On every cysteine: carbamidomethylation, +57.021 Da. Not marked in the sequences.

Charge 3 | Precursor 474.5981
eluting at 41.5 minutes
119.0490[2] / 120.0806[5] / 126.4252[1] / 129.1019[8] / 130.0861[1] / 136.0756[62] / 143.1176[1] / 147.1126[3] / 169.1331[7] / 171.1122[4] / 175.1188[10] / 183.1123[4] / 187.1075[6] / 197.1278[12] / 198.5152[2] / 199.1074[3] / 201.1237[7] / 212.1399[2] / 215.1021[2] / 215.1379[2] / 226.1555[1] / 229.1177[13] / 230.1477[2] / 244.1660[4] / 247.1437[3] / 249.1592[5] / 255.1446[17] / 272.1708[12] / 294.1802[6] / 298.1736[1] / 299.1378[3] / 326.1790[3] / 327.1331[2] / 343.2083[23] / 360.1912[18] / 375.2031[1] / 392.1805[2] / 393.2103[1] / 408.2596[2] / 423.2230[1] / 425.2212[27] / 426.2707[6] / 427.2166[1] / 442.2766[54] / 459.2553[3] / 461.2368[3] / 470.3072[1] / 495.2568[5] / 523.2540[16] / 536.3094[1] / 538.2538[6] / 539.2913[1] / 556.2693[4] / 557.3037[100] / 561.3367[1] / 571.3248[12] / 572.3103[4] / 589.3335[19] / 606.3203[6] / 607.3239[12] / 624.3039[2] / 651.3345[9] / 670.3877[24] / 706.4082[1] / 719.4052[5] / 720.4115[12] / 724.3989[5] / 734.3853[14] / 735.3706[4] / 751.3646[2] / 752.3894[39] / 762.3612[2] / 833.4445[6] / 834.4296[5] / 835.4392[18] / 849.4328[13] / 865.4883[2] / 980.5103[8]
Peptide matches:
#1 KTPVYYIDVAPR: almost certain
Modified residues: none
Elemental formula: C67H104N16O18
Error: +0.7 ppm
Matched intensity: 72%
Bonds covered: 9 of 11
Source protein: Glycogen debranching enzyme (SMACR_01428, A0A8S8ZXT7)
Protein's organism: Sordaria macrospora
Measured neutral mass: 1420.772 Da
Stretches of unproven order: K1-T2, P3-V4
Fragment matches:
immonium Y: 136.0756
VA-CO internal: 143.1176
VA internal: 171.1122
y1: 175.1188
DV-CO internal: 187.1075
TP internal: 199.1074
ID-CO internal: 201.1237
b2-H2O: 212.1399
DV internal: 215.1021
ID internal: 229.1177
b2: 230.1477
y2-NH3: 255.1446
y2: 272.1708
YY-CO internal: 299.1378
y3-NH3: 326.1790
YY internal: 327.1331
y3: 343.2083
PVY internal: 360.1912
YID internal: 392.1805
b4-H2O: 408.2596
b4: 426.2707
y4: 442.2766
TPVY internal: 461.2368
PVYY internal: 523.2540
y5-H2O: 539.2913
y5: 557.3037
a5: 561.3367
b5-H2O: 571.3248
b5-NH3: 572.3103
b5: 589.3335
y6: 670.3877
a6: 724.3989
b6-H2O: 734.3853
b6-NH3: 735.3706
PVYYID internal: 751.3646
b6: 752.3894
y7: 833.4445
b7: 865.4883
b8: 980.5103
Further peaks fit a co-eluting peptide: VPTLDEFK/2 at m/z 474.75, with y1 147.1126, b2 197.1278, y2 294.1802, b3 298.1736, y3 423.2230, y4 538.2538, y5 651.3345, y7 849.4328

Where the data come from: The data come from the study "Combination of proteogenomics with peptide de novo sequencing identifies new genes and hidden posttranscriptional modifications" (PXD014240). The origin of the sample is Sordaria macrospora. Sample conditions: strain: R19027 (wild type); genotype: wild type; genome: PRJNA391581; material: mycelium; time: 7 days; medium: BMM liquid medium; method: trypsin digestion, pH 8. Enzyme: trypsin.